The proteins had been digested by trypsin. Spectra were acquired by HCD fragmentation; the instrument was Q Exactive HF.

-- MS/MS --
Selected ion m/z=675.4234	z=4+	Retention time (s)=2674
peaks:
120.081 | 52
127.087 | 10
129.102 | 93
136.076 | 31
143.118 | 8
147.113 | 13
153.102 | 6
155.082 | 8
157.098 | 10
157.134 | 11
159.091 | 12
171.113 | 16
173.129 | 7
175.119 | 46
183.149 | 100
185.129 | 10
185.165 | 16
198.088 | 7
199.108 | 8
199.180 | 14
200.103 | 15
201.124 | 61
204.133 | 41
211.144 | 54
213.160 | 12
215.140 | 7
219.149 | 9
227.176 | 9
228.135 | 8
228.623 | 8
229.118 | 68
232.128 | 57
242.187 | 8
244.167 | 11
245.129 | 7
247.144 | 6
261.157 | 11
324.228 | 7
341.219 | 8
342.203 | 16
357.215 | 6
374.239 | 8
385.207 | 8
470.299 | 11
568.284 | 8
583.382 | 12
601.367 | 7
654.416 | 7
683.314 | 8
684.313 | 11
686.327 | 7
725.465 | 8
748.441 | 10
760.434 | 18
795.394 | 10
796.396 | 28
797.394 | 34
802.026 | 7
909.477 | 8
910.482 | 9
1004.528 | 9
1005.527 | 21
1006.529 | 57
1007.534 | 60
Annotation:
175.12: y1
725.47: y7
802.03: y15++
242.19: b2
357.22: b3
470.30: b4
583.38: b5
Sequence: IKDLILAQSNPTLALLIRPAGVIIR
Probability: 0.90
Mods: none
Chemical formula: C124H220N34O32
Theoretical neutral mass: 2697.6633 Da
Error: +0.4 ppm
Bond coverage: 7 of 24